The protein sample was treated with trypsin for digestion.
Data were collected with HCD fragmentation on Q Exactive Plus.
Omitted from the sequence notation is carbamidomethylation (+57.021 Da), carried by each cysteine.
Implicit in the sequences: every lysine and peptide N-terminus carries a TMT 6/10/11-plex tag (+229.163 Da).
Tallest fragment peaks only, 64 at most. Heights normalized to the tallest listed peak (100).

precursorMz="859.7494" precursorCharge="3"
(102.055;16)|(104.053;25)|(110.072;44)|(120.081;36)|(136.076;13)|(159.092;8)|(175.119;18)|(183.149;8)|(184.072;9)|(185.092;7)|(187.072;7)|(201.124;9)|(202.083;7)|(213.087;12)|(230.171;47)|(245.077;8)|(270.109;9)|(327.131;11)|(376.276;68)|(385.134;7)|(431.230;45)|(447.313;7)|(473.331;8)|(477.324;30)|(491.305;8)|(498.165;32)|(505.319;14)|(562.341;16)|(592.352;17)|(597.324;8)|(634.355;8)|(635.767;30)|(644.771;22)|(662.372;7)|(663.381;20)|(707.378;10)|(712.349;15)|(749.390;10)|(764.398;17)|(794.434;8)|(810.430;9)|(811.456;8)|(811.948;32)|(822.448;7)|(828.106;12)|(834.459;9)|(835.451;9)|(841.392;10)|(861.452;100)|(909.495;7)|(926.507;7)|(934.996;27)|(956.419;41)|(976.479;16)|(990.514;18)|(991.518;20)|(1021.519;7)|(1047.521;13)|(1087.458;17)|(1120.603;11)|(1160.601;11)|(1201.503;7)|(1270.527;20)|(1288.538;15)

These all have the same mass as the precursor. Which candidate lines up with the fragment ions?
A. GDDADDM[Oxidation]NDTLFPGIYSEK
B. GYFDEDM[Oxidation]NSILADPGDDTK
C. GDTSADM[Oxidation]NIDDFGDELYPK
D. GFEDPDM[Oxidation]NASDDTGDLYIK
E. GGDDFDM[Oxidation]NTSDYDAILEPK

It's B: GYFDEDM[Oxidation]NSILADPGDDTK. Matched fragment ions of the b and y series: 3 for A, 14 for B, 2 for C, 1 for D and 2 for E.

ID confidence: confident
What each peak is: y1 376.28; y2 477.32; y3 592.35; y4 707.38; y5 764.40; y6 861.45; y6++ 431.23; y7 976.48; y8 1047.52; y9 1160.60; b3 597.32; b4 712.35; b5 841.39; b6 956.42; int. NS-H2O 184.07; int. DP-CO 185.09; int. AD 187.07; int. SI 201.12; int. NS 202.08; int. DP 213.09; int. DE 245.08; int. DPG 270.11; int. DPGD 385.13; immonium E 102.06; immonium M 104.05; immonium F 120.08; immonium Y 136.08; whole tag 230.17